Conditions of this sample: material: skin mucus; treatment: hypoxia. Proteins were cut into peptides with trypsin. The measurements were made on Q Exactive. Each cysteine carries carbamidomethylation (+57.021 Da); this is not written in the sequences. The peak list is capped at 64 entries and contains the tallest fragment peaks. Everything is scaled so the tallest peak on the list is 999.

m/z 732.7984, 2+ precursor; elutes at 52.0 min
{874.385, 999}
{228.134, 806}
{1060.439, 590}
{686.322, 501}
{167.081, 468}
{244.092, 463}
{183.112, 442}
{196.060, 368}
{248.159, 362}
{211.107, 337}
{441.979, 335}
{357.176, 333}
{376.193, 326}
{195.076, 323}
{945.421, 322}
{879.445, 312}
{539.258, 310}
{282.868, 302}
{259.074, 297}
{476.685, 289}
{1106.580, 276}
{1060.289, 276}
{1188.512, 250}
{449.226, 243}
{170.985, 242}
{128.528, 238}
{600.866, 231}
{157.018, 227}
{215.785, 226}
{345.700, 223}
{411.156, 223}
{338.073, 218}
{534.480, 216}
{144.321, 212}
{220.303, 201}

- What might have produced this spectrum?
  EM(+15.99)QDAGMFYSNR (99%)

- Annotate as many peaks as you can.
  244.092 = DAG internal; 259.074 = b2-H2O; 376.193 = y3; 539.258 = y4; 686.322 = y5; 874.385 = y7; 945.421 = y8; 1060.439 = y9; 1188.512 = y10